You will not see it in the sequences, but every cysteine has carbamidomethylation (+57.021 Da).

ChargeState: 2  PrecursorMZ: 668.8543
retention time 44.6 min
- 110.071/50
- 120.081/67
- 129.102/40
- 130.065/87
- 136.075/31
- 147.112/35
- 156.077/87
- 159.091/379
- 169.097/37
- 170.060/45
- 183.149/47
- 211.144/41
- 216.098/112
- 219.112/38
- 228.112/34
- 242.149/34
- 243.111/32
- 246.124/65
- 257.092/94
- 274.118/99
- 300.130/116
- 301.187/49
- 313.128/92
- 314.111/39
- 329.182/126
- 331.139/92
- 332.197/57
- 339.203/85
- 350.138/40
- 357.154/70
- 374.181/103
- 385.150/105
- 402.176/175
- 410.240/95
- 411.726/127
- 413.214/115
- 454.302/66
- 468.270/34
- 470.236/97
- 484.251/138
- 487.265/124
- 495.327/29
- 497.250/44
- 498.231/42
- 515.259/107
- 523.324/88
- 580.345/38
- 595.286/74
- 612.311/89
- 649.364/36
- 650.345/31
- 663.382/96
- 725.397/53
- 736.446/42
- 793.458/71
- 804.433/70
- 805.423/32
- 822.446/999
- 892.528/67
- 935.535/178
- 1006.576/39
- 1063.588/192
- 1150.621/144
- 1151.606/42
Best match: WSGALPLQALGSH
Confidence: very strong, 99%
Mods: none
Molecular formula: C61H93N17O17
Precursor error: +0.4 ppm
Bonds covered: 12 of 12
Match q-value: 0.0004
Precursor neutral mass: 1335.694 Da
Cleavage: one end was not made by the enzyme
Marked peaks: {"y1": 156.077, "y2": 243.111, "y3": 300.130, "y4": 413.214, "y5": 484.251, "y8": 822.446, "y8^2+": 411.726, "y9": 935.535, "y9^2+": 468.270, "y10": 1006.576, "y11": 1063.588, "y12": 1150.621, "b2": 274.118, "b3": 331.139, "b4": 402.176, "b5": 515.259, "b6": 612.311, "b7": 725.397, "y6-17": 595.286, "y8-18": 804.433, "y8-17": 805.423, "b3-18": 313.128, "b5-18": 497.250, "a2": 246.124, "a4": 374.181, "a5": 487.265, "internal-LP-28": 183.149, "internal-LP": 211.144, "internal-SGA": 216.098, "internal-LQ": 242.149, "internal-SGAL": 329.182, "internal-PLQ": 339.203, "internal-PLQA": 410.240, "internal-PLQAL": 523.324, "internal-PLQALG": 580.345, "immonium H": 110.071, "immonium W": 159.091, "y12 isotope": 1151.606}

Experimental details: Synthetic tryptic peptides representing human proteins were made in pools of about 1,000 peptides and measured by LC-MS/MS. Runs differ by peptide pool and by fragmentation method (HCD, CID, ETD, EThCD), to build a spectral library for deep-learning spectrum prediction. Experimental condition: run type: standard; material: synthetic tryptic peptide pool. Fragmentation by HCD; spectra measured on Orbitrap Fusion ETD. Source: synthetic peptides.